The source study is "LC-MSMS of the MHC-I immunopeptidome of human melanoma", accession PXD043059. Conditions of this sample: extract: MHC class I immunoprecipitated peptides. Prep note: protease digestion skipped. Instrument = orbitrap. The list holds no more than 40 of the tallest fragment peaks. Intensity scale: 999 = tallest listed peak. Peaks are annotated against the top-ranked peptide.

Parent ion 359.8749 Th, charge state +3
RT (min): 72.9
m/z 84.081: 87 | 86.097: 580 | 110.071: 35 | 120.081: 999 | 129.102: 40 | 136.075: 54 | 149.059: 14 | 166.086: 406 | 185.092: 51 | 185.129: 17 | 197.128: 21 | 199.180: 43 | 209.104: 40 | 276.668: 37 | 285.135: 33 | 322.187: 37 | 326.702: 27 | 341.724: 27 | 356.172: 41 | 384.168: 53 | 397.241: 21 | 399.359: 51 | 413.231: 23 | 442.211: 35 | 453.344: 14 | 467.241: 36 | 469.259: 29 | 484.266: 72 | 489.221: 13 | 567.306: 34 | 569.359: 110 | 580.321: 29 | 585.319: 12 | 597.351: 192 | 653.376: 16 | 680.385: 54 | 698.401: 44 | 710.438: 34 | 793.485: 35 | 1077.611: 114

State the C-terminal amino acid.
Phenylalanine, F.

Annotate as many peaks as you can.
166.086: y1 +F; 413.231: b3 +KFH; 484.266: b4 +A; 597.351: b5 +I; 710.438: b6 +I; 467.241: b4-NH3; 580.321: b5-NH3; 397.241: b7-H2O 2+; 569.359: a5; 1077.611: parent; 185.129: internal AI; 209.104: internal HA; 285.135: internal FH; 322.187: internal HAI; 356.172: internal FHA; 469.259: internal FHAI; 84.081: imm K-NH3; 86.097: imm L/I; 110.071: imm H; 120.081: imm F

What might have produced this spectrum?
1. KFHAIITTF: firm

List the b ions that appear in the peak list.
b3, b4, b5 and b6.

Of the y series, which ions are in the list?
y1.

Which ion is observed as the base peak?
m/z 120.081 = imm F; the immonium ion of phenylalanine.

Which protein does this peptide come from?
Chromodomain-helicase-DNA-binding protein 7 (CHD7, Q9P2D1), residues 1076 to 1084.